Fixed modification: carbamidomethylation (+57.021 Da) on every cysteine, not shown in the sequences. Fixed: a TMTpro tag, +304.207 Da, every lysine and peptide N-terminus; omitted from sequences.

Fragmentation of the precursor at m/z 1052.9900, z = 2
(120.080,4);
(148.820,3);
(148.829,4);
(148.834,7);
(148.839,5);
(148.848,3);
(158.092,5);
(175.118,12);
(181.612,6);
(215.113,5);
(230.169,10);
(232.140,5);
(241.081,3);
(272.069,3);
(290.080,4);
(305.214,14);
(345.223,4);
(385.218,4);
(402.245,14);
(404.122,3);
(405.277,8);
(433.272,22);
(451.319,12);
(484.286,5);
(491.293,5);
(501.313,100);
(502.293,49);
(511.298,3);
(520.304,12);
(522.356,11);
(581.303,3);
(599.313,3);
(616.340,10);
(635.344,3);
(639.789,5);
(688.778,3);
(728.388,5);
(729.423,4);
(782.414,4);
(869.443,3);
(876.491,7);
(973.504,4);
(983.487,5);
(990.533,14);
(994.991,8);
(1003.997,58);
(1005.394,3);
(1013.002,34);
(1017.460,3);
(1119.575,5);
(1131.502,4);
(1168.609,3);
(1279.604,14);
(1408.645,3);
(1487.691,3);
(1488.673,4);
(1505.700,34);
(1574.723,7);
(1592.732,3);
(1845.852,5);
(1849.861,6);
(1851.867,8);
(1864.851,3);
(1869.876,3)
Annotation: 175.118 y1; 232.140 y2; 345.223 y3; 402.245 y4; 501.313 y5; 616.340 y6; 729.423 y7; 876.491 y8; 990.533 y9; 1119.575 y10; 1279.604 y11; 1408.645 y12; 1505.700 y13; 433.272 b1; 158.092 y1-NH3; 215.113 y2-NH3; 385.218 y4-NH3; 484.286 y5-NH3; 599.313 y6-NH3; 973.504 y9-NH3; 1487.691 y13-H2O; 1488.673 y13-NH3; 1574.723 y14-H3PO4; 502.293 b2-H3PO4; 728.388 b4-H3PO4; 1017.460 b6-H3PO4; 1131.502 b7-H3PO4; 405.277 a1; 1003.997 parent-H3PO4^2; 272.069 internal-EC-H2O; 290.080 internal-EC; 404.122 internal-CEN; 120.080 imm F; 305.214 intact tag
Proposed peptide: QS[Phospho]PECENFLDVGLGR
Reliability: 99%
Chemical formula: C80[13C]7H139N22[15N]2O32PS; Monoisotopic mass: 2103.9621 Da; Precursor error: +1.6 ppm; Share of listed intensity explained: 71%; Bond coverage: 14 of 14; Organism: Homo sapiens; Precursor neutral mass: 2103.965 Da; Residues whose order the peaks leave open: none

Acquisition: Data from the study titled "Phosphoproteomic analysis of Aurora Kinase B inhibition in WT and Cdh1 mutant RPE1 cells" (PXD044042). The sample derives from Homo sapiens. The sample: strain: RPE1; material: cells; tmt mix: wild type and Cdh1 mutant, barasertib and untreated. The peptides come from proteins digested with trypsin. Precursors were fragmented using HCD; instrument: Orbitrap Eclipse.